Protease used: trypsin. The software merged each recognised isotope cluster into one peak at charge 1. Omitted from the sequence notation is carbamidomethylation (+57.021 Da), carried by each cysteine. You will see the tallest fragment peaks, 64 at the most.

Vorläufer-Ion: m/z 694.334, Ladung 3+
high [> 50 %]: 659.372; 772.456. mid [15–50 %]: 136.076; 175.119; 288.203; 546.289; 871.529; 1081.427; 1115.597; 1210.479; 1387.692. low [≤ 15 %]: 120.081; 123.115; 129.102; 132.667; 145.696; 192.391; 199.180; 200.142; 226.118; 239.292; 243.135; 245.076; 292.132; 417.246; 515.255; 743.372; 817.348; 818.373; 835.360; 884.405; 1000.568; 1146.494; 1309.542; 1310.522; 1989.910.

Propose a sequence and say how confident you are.
KM(+15.99)EQAGSSMDEVLLEEIR
Estimated probability: 99%
Other candidates: none

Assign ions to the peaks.
| m/z | ion |
|---|---|
| 175.119 | y1 |
| 243.135 | int. LE |
| 245.076 | int. DE |
| 288.203 | y2 |
| 417.246 | y3 |
| 546.289 | y4 |
| 659.372 | y5 |
| 772.456 | y6 |
| 817.348 | b8-H2O |
| 835.360 | b8 |
| 871.529 | y7 |
| 1000.568 | y8 |
| 1081.427 | b10 |
| 1115.597 | y9 |
| 1210.479 | b11 |
| 1309.542 | b12 |

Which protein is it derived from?
E3 ubiquitin-protein ligase BRE1 (SFRICE_007043, A0A2H1WUB1, Spodoptera frugiperda), residues 1393 to 1410 (shared; other genes: 2).

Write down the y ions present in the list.
y1, y2, y3, y4, y5, y6, y7, y8 and y9.

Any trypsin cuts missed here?
It contains 1, located after K1.

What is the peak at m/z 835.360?
m/z 835.360 corresponds to b8, i.e. the first 8 residues (KMEQAGSS), charge 1+.